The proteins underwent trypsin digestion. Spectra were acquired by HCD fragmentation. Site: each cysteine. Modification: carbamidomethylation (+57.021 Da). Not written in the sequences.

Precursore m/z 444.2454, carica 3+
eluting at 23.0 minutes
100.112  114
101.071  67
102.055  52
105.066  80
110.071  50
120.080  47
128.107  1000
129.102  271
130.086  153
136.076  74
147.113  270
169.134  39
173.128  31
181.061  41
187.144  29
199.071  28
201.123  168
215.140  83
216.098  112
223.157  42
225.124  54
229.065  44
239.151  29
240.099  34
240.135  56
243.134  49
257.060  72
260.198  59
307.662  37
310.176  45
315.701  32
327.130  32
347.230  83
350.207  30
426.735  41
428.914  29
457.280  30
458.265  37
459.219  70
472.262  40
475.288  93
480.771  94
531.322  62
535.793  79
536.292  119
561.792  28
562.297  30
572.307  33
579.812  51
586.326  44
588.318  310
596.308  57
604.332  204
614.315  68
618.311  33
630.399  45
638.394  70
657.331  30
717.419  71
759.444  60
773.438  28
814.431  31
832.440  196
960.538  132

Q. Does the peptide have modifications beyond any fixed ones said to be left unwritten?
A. Yes, as follows: acetylation on the N-terminus.

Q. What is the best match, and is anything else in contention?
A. [+42.0106]-ISQKDIEQSIK (99%)

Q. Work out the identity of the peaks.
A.
101.071: immonium Q
102.055: immonium E
128.107: a1
129.102: y1-H2O
130.086: y1-NH3
147.113: y1
173.128: internal-SI-CO
201.123: internal-SI
215.140: a2
216.098: internal-SQ
225.124: b2-H2O
243.134: b2
260.198: y2
307.662: b5 2+
347.230: y3
350.207: y6-H2O 2+
457.280: y4-H2O
458.265: y4-NH3
459.219: internal-SQKD
472.262: y8-NH3 2+
475.288: y4
480.771: y8 2+
535.793: y9-H2O 2+
536.292: y9-NH3 2+
586.326: y5-H2O
588.318: y10 2+
596.308: b5-H2O
604.332: y5
614.315: b5
717.419: y6
814.431: y7-H2O
832.440: y7
960.538: y8

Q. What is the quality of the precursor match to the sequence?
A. The deviation from the calculated m/z of 444.2453 is +0.3 ppm.